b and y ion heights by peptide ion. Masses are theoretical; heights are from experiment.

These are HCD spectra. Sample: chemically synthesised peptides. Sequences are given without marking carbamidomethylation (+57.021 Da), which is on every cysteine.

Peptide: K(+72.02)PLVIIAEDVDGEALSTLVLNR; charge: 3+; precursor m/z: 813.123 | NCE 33
• 175.119 — 0.12 "y1"
• 289.162 — 0.17 "y2"
• 298.176 — 0.04 "b2"
• 307.703 — 0.01 "y5++"
• 368.752 — 0.02 "b6++"
• 402.246 — 0.28 "y3"
• 404.271 — 0.05 "b7++"
• 411.260 — 0.11 "b3"
• 468.792 — 0.04 "b8++"
• 501.314 — 0.36 "y4"
• 510.329 — 0.21 "b4"
• 526.305 — 0.05 "b9++"
• 575.840 — 0.09 "b10++"
• 614.398 — 0.24 "y5"
• 623.413 — 0.34 "b5"
• 633.353 — 0.02 "b11++"
• 661.864 — 0.08 "b12++"
• 715.446 — 0.35 "y6"
• 726.385 — 0.05 "b13++"
• 736.497 — 0.39 "b6"
• 761.904 — 0.05 "b14++"
• 802.478 — 1.00 "y7"
• 807.534 — 0.23 "b7"
• 818.446 — 0.01 "b15++"
• 861.962 — 0.01 "b16++"
• 915.562 — 0.46 "y8"
• 936.576 — 0.15 "b8"
• 986.599 — 0.36 "y9"
• 1051.603 — 0.58 "b9"
• 1115.642 — 0.06 "y10"
• 1150.672 — 0.15 "b10"
• 1172.663 — 0.14 "y11"
• 1265.699 — 0.14 "b11"
• 1287.690 — 0.16 "y12"
• 1322.720 — 0.07 "b12"
• 1386.759 — 0.01 "y13"
• 1451.763 — 0.03 "b13"
• 1501.786 — 0.01 "y14"
• 1522.800 — 0.04 "b14"

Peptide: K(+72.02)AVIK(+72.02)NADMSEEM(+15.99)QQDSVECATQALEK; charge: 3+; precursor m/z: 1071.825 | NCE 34
• 147.113 — 0.24 "y1"
• 272.160 — 0.42 "b2"
• 276.155 — 0.12 "y2"
• 371.229 — 1.00 "b3"
• 389.239 — 0.16 "y3"
• 460.277 — 0.35 "y4"
• 484.313 — 0.41 "b4"
• 684.429 — 0.20 "b5"
• 689.383 — 0.27 "y6"
• 730.851 — 0.09 "b12++"
• 760.420 — 0.14 "y7"
• 869.509 — 0.19 "b7"
• 984.536 — 0.19 "b8"
• 1202.609 — 0.11 "b10"
• 1460.694 — 0.10 "b12"
• 1507.175 — 0.10 "y26++"

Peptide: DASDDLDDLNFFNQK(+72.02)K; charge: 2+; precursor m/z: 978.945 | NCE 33
• 147.113 — 0.28 "y1"
• 187.071 — 0.72 "b2"
• 274.103 — 0.28 "b3"
• 347.229 — 0.84 "y2"
• 389.130 — 0.27 "b4"
• 475.287 — 0.27 "y3"
• 504.157 — 0.47 "b5"
• 589.330 — 1.00 "y4"
• 617.241 — 0.21 "b6"
• 732.268 — 0.12 "b7"
• 736.399 — 0.82 "y5"
• 847.295 — 0.11 "b8"
• 883.467 — 0.78 "y6"
• 960.379 — 0.07 "b9"
• 997.510 — 0.81 "y7"
• 1110.594 — 0.44 "y8"
• 1221.491 — 0.03 "b11"
• 1225.621 — 0.52 "y9"
• 1340.648 — 0.77 "y10"
• 1453.732 — 0.21 "y11"
• 1568.759 — 0.13 "y12"
• 1683.786 — 0.05 "y13"

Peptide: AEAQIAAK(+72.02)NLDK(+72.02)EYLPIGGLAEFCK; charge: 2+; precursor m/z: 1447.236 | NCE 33
• 147.113 — 0.01 "y1"
• 201.087 — 0.14 "b2"
• 272.124 — 0.13 "b3"
• 400.183 — 0.14 "b4"
• 513.267 — 0.09 "b5"
• 584.304 — 0.08 "b6"
• 655.341 — 0.06 "b7"
• 824.397 — 0.04 "y7"
• 855.457 — 0.05 "b8"
• 881.419 — 0.08 "y8"
• 969.500 — 0.02 "b9"
• 1082.584 — 0.05 "b10"
• 1120.069 — 1.00 "y18++"

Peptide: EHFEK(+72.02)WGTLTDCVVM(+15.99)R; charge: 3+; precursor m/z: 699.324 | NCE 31
• 175.119 — 0.78 "y1"
• 267.109 — 0.84 "b2"
• 322.154 — 0.43 "y2"
• 340.665 — 0.22 "y5++"
• 414.177 — 0.38 "b3"
• 421.223 — 0.76 "y3"
• 448.702 — 0.03 "y7++"
• 465.211 — 0.09 "b6++"
• 493.722 — 0.21 "b7++"
• 520.291 — 0.52 "y4"
• 543.220 — 0.44 "b4"
• 544.246 — 0.26 "b8++"
• 555.768 — 0.13 "y9++"
• 651.312 — 0.15 "b10++"
• 680.322 — 0.08 "y5"
• 743.336 — 1.00 "b5"
• 788.840 — 0.02 "b12++"
• 929.415 — 0.72 "b6"
• 983.961 — 0.09 "y15++"
• 986.437 — 0.59 "b7"
• 1087.484 — 0.34 "b8"
• 1167.550 — 0.11 "y10"
• 1200.568 — 0.13 "b9"